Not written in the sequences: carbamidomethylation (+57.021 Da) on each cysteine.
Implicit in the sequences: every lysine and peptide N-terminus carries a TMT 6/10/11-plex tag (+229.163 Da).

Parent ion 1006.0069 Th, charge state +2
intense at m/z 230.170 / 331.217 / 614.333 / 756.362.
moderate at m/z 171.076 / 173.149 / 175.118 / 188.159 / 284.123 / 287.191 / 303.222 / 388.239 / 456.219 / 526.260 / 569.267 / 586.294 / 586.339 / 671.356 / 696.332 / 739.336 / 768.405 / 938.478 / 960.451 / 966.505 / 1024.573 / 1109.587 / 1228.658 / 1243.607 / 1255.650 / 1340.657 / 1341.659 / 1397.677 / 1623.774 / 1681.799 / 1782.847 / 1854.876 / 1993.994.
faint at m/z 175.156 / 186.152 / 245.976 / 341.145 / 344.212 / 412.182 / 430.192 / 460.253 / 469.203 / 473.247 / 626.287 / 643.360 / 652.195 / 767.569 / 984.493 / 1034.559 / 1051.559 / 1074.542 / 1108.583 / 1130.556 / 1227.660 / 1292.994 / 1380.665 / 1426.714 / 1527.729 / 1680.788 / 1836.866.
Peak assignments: 171.076 -> int(P[Oxidation]G), 175.118 -> y1, 230.170 -> whole tag, 284.123 -> int(GPE), 303.222 -> a1, 331.217 -> b1, 341.145 -> int(GPEG), 388.239 -> b2, 412.182 -> int(P[Oxidation]P[Oxidation]GQ), 456.219 -> y4-NH3, 473.247 -> y4, 569.267 -> y5-NH3, 586.294 -> y5, 586.339 -> a4, 614.333 -> b4, 626.287 -> y6-NH3, 643.360 -> a5, 671.356 -> b5, 739.336 -> y7-NH3, 756.362 -> y7, 768.405 -> b6, 938.478 -> b8, 960.451 -> y9, 1051.559 -> b9, 1108.583 -> b10, 1130.556 -> y11, 1227.660 -> a11, 1243.607 -> y12, 1255.650 -> b11, 1340.657 -> y13, 1397.677 -> y14, 1623.774 -> y16, 1680.788 -> y17
Likeliest peptide: TGPEGPP[Oxidation]GLGFP[Oxidation]GP[Oxidation]P[Oxidation]GQR (0.75); or other (0.25)

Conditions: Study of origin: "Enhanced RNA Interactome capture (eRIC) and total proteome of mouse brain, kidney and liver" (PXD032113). The sample is from Mus musculus. Sample details: strain: C57BL/6J; genotype: wild type. Digestion protease: trypsin. Instrument used: Orbitrap Fusion Lumos.